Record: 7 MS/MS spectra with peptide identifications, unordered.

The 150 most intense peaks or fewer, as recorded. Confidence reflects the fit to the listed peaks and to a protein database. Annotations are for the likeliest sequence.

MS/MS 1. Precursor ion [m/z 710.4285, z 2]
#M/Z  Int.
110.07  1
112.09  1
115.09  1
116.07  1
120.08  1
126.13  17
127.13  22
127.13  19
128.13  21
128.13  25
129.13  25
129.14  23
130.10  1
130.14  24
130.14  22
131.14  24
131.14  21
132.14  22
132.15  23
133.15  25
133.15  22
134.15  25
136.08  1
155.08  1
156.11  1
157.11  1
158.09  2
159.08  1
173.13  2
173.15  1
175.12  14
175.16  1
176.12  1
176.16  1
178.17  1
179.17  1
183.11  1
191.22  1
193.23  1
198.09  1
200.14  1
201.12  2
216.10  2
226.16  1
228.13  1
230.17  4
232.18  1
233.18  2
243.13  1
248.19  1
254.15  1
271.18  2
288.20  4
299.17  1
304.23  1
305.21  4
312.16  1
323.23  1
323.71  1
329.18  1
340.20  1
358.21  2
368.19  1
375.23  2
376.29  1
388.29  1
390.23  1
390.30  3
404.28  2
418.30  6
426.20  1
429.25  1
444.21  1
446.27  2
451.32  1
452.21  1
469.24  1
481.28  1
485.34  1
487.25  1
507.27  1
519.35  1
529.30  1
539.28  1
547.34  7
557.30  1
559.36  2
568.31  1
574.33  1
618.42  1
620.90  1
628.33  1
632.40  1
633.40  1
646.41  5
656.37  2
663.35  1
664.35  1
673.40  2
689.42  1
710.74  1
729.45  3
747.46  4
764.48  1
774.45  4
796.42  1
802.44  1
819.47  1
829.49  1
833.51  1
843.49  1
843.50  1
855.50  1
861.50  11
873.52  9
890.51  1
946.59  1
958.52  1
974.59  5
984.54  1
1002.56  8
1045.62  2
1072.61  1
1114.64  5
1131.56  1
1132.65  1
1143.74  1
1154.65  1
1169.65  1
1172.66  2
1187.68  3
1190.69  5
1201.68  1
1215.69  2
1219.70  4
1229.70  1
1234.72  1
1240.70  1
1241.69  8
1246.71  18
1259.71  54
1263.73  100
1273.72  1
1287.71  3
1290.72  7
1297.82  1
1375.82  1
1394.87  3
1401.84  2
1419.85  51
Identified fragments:
* 112.09 = imm(R-NH3)
* 126.13 = tag reporter
* 127.13 = tag reporter
* 127.13 = tag reporter
* 128.13 = tag reporter
* 128.13 = tag reporter
* 129.13 = tag reporter
* 129.14 = tag reporter
* 130.14 = tag reporter
* 130.14 = tag reporter
* 131.14 = tag reporter
* 131.14 = tag reporter
* 132.14 = tag reporter
* 132.15 = tag reporter
* 133.15 = tag reporter
* 133.15 = tag reporter
* 134.15 = tag reporter
* 157.11 = y1-H2O+
* 158.09 = y1-NH3+
* 175.12 = y1+
* 176.12 = y1+ isotope
* 271.18 = y2-NH3+
* 288.20 = y2+
* 299.17 = int NLA
* 305.21 = intact tag
* 329.18 = int TNL
* 358.21 = y3-NH3+
* 375.23 = y3+
* 390.30 = a1+
* 418.30 = b1+
* 429.25 = y4-NH3+
* 444.21 = int EVTN
* 446.27 = y4+
* 519.35 = a2+
* 547.34 = b2+
* 559.36 = y5+
* 618.42 = a3+
* 646.41 = b3+
* 656.37 = y6-NH3+
* 673.40 = y6+
* 729.45 = b4-H2O+
* 747.46 = b4+
* 774.45 = y7+
* 833.51 = a5+
* 843.49 = b5-H2O+
* 855.50 = y8-H2O+
* 861.50 = b5+
* 873.52 = y8+
* 946.59 = a6+
* 974.59 = b6+
* 984.54 = y9-H2O+
* 1002.56 = y9+
* 1045.62 = b7+
* 1114.64 = b8-H2O+
* 1132.65 = b8+
* 1419.85 = precursor+
Putative peptide: (+304.21)-LEVTNLASIR
Confidence in the match: confident, 99%
Intensity explained: 67%; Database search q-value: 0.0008; Source protein: Uncharacterized protein LOC103061632 (LOC103061632, A0A9F5J586); Protein's organism: Python bivittatus; Neutral mass: 1418.842 Da

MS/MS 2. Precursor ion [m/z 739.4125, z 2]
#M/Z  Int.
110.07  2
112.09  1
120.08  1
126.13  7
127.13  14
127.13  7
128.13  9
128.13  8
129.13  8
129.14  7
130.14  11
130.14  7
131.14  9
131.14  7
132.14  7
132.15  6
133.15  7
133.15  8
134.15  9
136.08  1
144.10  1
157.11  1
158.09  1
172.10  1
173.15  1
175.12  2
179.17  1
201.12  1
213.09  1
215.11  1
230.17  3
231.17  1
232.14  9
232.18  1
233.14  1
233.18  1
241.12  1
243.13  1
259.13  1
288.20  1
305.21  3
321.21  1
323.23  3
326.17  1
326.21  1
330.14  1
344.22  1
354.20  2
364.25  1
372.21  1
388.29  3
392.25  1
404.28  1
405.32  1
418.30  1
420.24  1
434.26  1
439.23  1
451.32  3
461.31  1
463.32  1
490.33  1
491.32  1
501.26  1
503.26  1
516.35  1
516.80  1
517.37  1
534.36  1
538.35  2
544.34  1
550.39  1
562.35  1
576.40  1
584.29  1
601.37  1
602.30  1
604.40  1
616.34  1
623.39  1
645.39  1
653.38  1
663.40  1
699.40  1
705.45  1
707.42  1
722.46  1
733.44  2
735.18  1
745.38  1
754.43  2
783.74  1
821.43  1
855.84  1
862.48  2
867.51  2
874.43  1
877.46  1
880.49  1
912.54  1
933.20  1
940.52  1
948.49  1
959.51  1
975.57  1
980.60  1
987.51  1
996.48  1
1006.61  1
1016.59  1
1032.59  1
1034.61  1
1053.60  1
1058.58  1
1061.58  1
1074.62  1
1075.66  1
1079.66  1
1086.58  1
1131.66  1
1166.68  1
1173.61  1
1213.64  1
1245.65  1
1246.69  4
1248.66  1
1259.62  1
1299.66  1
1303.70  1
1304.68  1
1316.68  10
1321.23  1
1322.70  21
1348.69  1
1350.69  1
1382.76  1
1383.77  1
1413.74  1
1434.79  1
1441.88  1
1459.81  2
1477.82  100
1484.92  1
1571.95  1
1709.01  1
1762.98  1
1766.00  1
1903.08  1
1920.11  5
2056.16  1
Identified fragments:
* 112.09 = imm(R-NH3)
* 126.13 = tag reporter
* 127.13 = tag reporter
* 127.13 = tag reporter
* 128.13 = tag reporter
* 128.13 = tag reporter
* 129.13 = tag reporter
* 129.14 = tag reporter
* 130.14 = tag reporter
* 130.14 = tag reporter
* 131.14 = tag reporter
* 131.14 = tag reporter
* 132.14 = tag reporter
* 132.15 = tag reporter
* 133.15 = tag reporter
* 133.15 = tag reporter
* 134.15 = tag reporter
* 157.11 = y1-H2O+
* 158.09 = y1-NH3+
* 175.12 = y1+
* 215.11 = y2-NH3+
* 232.14 = y2+
* 233.14 = y2+ isotope
* 305.21 = intact tag
* 330.14 = y3-NH3+
* 364.25 = a1+
* 392.25 = b1+
* 463.32 = a2+
* 491.32 = b2+
* 503.26 = y5+
* 576.40 = a3+
* 604.40 = b3+
* 616.34 = y6+
* 705.45 = a4+
* 733.44 = b4+
* 745.38 = y7+
* 862.48 = b5+
* 874.43 = y8+
* 975.57 = b6+
* 987.51 = y9+
* 1032.59 = b7+
* 1086.58 = y10+
* 1131.66 = b8+
* 1246.69 = b9+
* 1303.70 = b10+
* 1477.82 = precursor+
Putative peptide: (+304.21)-SVIEELGVDGR
Confidence in the match: fairly confident, 90%
Intensity explained: 72%; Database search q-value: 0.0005; Source protein: phenylalanine--tRNA ligase (LOC103050734, A0A9F2WCN6); Protein's organism: Python bivittatus; Neutral mass: 1476.810 Da

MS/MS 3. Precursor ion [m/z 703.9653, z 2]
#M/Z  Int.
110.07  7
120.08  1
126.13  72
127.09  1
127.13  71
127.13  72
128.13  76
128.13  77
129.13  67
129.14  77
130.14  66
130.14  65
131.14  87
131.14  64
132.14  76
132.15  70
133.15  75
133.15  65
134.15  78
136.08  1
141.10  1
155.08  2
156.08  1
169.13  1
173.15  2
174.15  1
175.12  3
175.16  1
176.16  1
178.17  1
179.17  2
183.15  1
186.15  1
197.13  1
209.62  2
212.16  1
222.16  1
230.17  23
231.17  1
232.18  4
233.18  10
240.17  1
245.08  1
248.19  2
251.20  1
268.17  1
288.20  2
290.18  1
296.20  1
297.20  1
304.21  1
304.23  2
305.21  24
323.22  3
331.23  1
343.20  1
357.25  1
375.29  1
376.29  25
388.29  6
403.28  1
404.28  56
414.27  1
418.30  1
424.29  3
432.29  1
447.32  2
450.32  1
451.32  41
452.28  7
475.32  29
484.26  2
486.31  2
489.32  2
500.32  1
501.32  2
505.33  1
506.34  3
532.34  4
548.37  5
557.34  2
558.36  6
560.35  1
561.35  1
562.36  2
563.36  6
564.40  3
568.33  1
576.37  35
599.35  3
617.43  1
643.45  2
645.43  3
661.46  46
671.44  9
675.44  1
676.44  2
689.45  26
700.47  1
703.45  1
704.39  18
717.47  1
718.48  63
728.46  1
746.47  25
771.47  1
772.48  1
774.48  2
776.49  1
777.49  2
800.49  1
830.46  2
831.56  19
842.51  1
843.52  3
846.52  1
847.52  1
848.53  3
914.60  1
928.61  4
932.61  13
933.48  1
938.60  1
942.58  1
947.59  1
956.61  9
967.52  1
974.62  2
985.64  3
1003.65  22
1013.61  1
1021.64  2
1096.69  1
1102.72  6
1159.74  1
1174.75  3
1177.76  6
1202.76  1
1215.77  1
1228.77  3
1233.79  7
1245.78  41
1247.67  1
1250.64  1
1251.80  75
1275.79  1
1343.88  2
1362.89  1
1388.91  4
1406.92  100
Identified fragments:
* 126.13 = tag reporter
* 127.09 = int GP-CO
* 127.13 = tag reporter
* 127.13 = tag reporter
* 128.13 = tag reporter
* 128.13 = tag reporter
* 129.13 = tag reporter
* 129.14 = tag reporter
* 130.14 = tag reporter
* 130.14 = tag reporter
* 131.14 = tag reporter
* 131.14 = tag reporter
* 132.14 = tag reporter
* 132.15 = tag reporter
* 133.15 = tag reporter
* 133.15 = tag reporter
* 134.15 = tag reporter
* 155.08 = int GP
* 268.17 = int LGP
* 305.21 = intact tag
* 343.20 = int ATLG
* 376.29 = a1+
* 404.28 = b1+
* 447.32 = a2+
* 451.32 = y1+
* 475.32 = b2+
* 548.37 = a3+
* 558.36 = b3-H2O+
* 564.40 = y2+
* 576.37 = b3+
* 643.45 = y3-H2O+
* 661.46 = y3+
* 671.44 = b4-H2O+
* 689.45 = b4+
* 700.47 = y4-H2O+
* 718.48 = y4+
* 728.46 = b5-H2O+
* 746.47 = b5+
* 831.56 = y5+
* 914.60 = y6-H2O+
* 928.61 = a7+
* 932.61 = y6+
* 938.60 = b7-H2O+
* 956.61 = b7+
* 985.64 = y7-H2O+
* 1003.65 = y7+
* 1406.92 = precursor+
Putative peptide: (+304.21)-VATLGPLK(+304.21)
Confidence in the match: confident, 99%
Intensity explained: 83%; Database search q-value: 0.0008; Source protein: Protein arginine methyltransferase NDUFAF7 (NDUFAF7, A0A9F2R5R7); Protein's organism: Python bivittatus; Neutral mass: 1405.916 Da

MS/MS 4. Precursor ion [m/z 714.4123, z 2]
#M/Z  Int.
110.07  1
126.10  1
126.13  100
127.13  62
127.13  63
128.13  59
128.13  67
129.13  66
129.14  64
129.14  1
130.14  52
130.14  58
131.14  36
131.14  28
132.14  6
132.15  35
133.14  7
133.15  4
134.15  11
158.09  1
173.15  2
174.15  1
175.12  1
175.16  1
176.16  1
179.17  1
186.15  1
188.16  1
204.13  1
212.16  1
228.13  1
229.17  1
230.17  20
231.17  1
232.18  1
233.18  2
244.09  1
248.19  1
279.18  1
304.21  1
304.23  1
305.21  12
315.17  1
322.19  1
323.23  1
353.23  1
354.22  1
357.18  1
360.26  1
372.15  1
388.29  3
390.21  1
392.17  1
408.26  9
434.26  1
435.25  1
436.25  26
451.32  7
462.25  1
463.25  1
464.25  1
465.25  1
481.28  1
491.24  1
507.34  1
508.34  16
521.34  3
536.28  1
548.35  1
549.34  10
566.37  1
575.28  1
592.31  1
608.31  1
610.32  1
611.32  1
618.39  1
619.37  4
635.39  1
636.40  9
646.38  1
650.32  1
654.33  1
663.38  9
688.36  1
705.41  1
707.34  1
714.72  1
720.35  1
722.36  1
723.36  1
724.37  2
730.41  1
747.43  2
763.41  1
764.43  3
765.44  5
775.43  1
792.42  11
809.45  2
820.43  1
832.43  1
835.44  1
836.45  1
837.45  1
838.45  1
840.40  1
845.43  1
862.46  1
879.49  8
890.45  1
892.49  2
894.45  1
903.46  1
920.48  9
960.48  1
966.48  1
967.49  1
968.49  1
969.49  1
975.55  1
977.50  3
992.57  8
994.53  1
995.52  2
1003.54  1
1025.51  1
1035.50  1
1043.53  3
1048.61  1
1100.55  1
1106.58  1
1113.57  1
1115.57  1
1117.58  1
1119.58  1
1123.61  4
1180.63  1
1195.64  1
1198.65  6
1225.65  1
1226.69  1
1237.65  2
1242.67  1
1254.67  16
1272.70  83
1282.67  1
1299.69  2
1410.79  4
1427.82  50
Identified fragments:
* 126.13 = tag reporter
* 127.13 = tag reporter
* 127.13 = tag reporter
* 128.13 = tag reporter
* 128.13 = tag reporter
* 129.13 = tag reporter
* 129.14 = tag reporter
* 129.14 = tag reporter
* 130.14 = tag reporter
* 130.14 = tag reporter
* 131.14 = tag reporter
* 131.14 = tag reporter
* 132.14 = tag reporter
* 132.15 = tag reporter
* 133.14 = tag reporter
* 133.15 = tag reporter
* 134.15 = tag reporter
* 305.21 = intact tag
* 357.18 = int LNE
* 372.15 = int NEQ
* 408.26 = a1+
* 436.25 = b1+
* 451.32 = y1+
* 508.34 = y2+
* 521.34 = a2+
* 549.34 = b2+
* 618.39 = y3-H2O+
* 619.37 = y3-NH3+
* 635.39 = a3+
* 636.40 = y3+
* 663.38 = b3+
* 705.41 = precursor-H2O++
* 747.43 = y4-H2O+
* 764.43 = a4+
* 765.44 = y4+
* 792.42 = b4+
* 862.46 = y5-NH3+
* 879.49 = y5+
* 892.49 = a5+
* 903.46 = b5-NH3+
* 920.48 = b5+
* 960.48 = b6-NH3+
* 975.55 = y6-NH3+
* 977.50 = b6+
* 992.57 = y6+
* 1427.82 = precursor+
Putative peptide: (+304.21)-MLNEQGK(+304.21)
Confidence in the match: confident, 99%
Intensity explained: 82%; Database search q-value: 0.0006; Source protein: NAD(P) transhydrogenase, mitochondrial (LOC103052898, A0A9F2NHG5); Protein's organism: Python bivittatus; Neutral mass: 1426.810 Da

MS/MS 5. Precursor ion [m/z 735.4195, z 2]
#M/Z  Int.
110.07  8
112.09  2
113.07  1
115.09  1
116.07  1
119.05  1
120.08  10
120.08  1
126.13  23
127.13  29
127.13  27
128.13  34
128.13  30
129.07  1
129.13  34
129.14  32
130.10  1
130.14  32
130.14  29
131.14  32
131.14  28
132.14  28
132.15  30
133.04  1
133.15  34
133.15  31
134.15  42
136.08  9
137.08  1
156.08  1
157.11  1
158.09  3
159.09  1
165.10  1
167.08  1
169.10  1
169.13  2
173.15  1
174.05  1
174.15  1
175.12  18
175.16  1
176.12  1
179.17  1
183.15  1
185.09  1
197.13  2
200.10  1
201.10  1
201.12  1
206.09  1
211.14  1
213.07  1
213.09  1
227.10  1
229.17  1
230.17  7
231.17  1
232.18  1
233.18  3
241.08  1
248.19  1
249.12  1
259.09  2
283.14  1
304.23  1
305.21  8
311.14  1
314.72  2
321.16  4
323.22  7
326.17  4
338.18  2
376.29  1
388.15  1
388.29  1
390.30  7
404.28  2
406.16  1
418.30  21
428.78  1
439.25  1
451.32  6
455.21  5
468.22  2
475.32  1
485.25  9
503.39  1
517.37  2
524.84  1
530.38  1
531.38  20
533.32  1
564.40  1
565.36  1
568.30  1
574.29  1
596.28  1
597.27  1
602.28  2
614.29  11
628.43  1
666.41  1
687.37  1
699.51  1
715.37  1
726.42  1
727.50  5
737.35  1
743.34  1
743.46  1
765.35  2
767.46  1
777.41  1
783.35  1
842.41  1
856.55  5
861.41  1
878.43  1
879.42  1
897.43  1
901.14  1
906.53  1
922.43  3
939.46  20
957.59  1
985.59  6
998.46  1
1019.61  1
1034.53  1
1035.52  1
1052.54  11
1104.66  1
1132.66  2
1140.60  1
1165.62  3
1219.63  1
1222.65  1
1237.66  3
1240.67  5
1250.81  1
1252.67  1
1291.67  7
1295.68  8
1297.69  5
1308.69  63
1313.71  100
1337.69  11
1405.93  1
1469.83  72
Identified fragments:
* 112.09 = imm(R-NH3)
* 120.08 = imm(F)
* 126.13 = tag reporter
* 127.13 = tag reporter
* 127.13 = tag reporter
* 128.13 = tag reporter
* 128.13 = tag reporter
* 129.13 = tag reporter
* 129.14 = tag reporter
* 130.14 = tag reporter
* 130.14 = tag reporter
* 131.14 = tag reporter
* 131.14 = tag reporter
* 132.14 = tag reporter
* 132.15 = tag reporter
* 133.15 = tag reporter
* 133.15 = tag reporter
* 134.15 = tag reporter
* 136.08 = imm(Y)
* 137.08 = imm(Y) isotope
* 157.11 = y1-H2O+
* 158.09 = y1-NH3+
* 175.12 = y1+
* 176.12 = y1+ isotope
* 305.21 = intact tag
* 321.16 = y2-NH3+
* 326.17 = int PVE
* 338.18 = y2+
* 388.15 = int EEF-H2O
* 390.30 = a1+
* 406.16 = int EEF
* 418.30 = b1+
* 439.25 = int LPVE
* 455.21 = int PVEE
* 468.22 = y3-NH3+
* 485.25 = y3+
* 503.39 = a2+
* 531.38 = b2+
* 596.28 = y4-H2O+
* 597.27 = y4-NH3+
* 602.28 = int PVEEF
* 614.29 = y4+
* 628.43 = b3+
* 699.51 = a4+
* 726.42 = precursor-H2O++
* 727.50 = b4+
* 743.34 = y5+
* 765.35 = int PVEEFY
* 842.41 = y6+
* 856.55 = b5+
* 922.43 = y7-NH3+
* 939.46 = y7+
* 957.59 = a6+
* 985.59 = b6+
* 1034.53 = y8-H2O+
* 1035.52 = y8-NH3+
* 1052.54 = y8+
* 1104.66 = a7+
* 1132.66 = b7+
* 1469.83 = precursor+
Putative peptide: (+304.21)-LLPVEEFYR
Confidence in the match: confident, 99%
Intensity explained: 72%; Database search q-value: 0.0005; Source protein: EH domain-containing protein 2 (EHD2, A0A9F2MZI5); Protein's organism: Python bivittatus; Neutral mass: 1468.824 Da

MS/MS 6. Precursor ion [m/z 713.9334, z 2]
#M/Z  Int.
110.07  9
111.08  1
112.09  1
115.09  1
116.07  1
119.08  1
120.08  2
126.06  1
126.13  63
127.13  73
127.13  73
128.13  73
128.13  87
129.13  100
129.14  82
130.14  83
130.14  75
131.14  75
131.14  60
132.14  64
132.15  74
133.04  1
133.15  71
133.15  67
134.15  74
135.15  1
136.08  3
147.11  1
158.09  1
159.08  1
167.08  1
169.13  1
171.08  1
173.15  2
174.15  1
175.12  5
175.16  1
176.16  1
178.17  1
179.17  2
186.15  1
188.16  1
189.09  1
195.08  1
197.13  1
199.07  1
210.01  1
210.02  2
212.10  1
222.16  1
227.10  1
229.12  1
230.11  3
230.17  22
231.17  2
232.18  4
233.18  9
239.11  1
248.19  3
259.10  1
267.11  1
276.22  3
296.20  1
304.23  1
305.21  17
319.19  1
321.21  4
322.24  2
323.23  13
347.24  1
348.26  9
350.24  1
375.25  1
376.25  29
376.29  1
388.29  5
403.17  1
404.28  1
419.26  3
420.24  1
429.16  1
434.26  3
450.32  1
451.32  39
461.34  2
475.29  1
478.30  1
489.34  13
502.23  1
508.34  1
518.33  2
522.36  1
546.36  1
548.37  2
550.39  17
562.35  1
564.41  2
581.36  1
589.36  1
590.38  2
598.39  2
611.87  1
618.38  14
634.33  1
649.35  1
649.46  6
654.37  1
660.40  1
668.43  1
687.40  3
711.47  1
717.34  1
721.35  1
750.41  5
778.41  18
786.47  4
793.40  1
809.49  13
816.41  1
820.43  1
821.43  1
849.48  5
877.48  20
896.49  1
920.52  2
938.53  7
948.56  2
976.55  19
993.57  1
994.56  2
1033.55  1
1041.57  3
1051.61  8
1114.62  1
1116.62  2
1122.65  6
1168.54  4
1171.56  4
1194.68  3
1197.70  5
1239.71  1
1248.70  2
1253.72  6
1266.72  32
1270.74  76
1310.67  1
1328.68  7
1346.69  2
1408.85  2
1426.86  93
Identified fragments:
* 126.13 = tag reporter
* 127.13 = tag reporter
* 127.13 = tag reporter
* 128.13 = tag reporter
* 128.13 = tag reporter
* 129.13 = tag reporter
* 129.14 = tag reporter
* 130.14 = tag reporter
* 130.14 = tag reporter
* 131.14 = tag reporter
* 131.14 = tag reporter
* 132.14 = tag reporter
* 132.15 = tag reporter
* 133.04 = imm(C(cam))
* 133.15 = tag reporter
* 133.15 = tag reporter
* 134.15 = tag reporter
* 135.15 = tag reporter
* 305.21 = intact tag
* 348.26 = a1+
* 376.25 = b1+
* 403.17 = int LEC(+57.02)
* 451.32 = y1+
* 461.34 = a2+
* 489.34 = b2+
* 502.23 = int LEC(+57.02)V
* 550.39 = y2+
* 590.38 = a3+
* 618.38 = b3+
* 649.46 = y3+
* 750.41 = a4+
* 778.41 = b4+
* 809.49 = y4+
* 849.48 = a5+
* 877.48 = b5+
* 920.52 = y5-H2O+
* 938.53 = y5+
* 948.56 = a6+
* 976.55 = b6+
* 1051.61 = y6+
* 1426.86 = precursor+
Putative peptide: (+304.21)-ALEC(+57.02)VVK(+304.21)
Confidence in the match: confident, 99%
Intensity explained: 82%; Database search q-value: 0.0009; Source protein: Titin (TTN, A0A9F5I8Y1); Protein's organism: Python bivittatus; Neutral mass: 1425.852 Da

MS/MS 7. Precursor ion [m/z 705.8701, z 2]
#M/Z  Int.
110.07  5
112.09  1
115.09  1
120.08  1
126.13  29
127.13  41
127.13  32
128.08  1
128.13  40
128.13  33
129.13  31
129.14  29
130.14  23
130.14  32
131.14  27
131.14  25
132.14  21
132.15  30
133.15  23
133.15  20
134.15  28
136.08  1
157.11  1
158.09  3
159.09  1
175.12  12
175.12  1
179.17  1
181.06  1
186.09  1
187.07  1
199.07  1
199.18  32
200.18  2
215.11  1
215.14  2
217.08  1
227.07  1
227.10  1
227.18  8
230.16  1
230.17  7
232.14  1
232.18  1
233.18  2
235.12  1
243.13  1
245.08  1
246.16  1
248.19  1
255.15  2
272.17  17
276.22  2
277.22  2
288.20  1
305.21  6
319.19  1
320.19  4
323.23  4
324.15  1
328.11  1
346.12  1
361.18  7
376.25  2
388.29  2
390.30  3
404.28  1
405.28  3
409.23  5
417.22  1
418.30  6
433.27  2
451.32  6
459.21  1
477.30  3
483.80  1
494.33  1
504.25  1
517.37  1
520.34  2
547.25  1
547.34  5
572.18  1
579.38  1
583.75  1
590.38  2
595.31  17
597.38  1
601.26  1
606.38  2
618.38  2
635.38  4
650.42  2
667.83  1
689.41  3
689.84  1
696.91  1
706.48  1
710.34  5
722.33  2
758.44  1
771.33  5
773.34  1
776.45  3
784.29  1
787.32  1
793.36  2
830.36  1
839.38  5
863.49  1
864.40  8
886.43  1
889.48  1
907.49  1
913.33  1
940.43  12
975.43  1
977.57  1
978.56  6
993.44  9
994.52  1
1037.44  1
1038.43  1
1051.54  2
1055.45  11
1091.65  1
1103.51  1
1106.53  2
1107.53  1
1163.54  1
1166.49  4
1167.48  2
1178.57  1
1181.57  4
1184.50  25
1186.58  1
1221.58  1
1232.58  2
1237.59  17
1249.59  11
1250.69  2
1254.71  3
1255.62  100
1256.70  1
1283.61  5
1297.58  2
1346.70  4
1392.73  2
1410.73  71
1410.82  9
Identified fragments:
* 112.09 = imm(R-NH3)
* 126.13 = tag reporter
* 127.13 = tag reporter
* 127.13 = tag reporter
* 128.13 = tag reporter
* 128.13 = tag reporter
* 129.13 = tag reporter
* 129.14 = tag reporter
* 130.14 = tag reporter
* 130.14 = tag reporter
* 131.14 = tag reporter
* 131.14 = tag reporter
* 132.14 = tag reporter
* 132.15 = tag reporter
* 133.15 = tag reporter
* 133.15 = tag reporter
* 134.15 = tag reporter
* 157.11 = y1-H2O+
* 158.09 = y1-NH3+
* 175.12 = y1+
* 215.11 = y2-NH3+
* 232.14 = y2+
* 305.21 = intact tag
* 390.30 = a1+
* 417.22 = y4+
* 418.30 = b1+
* 504.25 = y5+
* 547.34 = b2+
* 590.38 = a3+
* 618.38 = b3+
* 689.41 = b4+
* 722.33 = y7+
* 758.44 = b5-H2O+
* 776.45 = b5+
* 793.36 = y8+
* 864.40 = y9+
* 889.48 = b6-H2O+
* 907.49 = b6+
* 975.43 = y10-H2O+
* 993.44 = y10+
* 994.52 = b7+
* 1051.54 = b8+
* 1410.73 = precursor+
Putative peptide: (+304.21)-IEAASMSGQGR
Confidence in the match: fairly confident, 90%
Intensity explained: 58%; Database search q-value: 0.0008; Source protein: Prolow-density lipoprotein receptor-related protein 1 (LRP1, A0A9F2R5H0); Protein's organism: Python bivittatus; Neutral mass: 1409.726 Da

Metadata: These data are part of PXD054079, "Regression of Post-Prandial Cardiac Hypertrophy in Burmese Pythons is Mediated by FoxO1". The origin of the sample is Python bivittatus. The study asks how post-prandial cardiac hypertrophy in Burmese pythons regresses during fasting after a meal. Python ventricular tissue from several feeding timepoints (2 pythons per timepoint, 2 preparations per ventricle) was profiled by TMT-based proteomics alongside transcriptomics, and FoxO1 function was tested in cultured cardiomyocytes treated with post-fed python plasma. Ventricle lysed in SDS buffer, reduced/alkylated, SP3 digestion with Lys-C/trypsin, TMTpro 16-plex labelling, high-pH reversed-phase fractionation into 12 fractions, nano C18 LC on Q Exactive HF-X, HCD MS2 data-dependent top-15. The digestion used trypsin. Acquisition was done on Q Exactive HF-X. Fragment m/z values are singly charged equivalents where a charge could be assigned, and as recorded otherwise.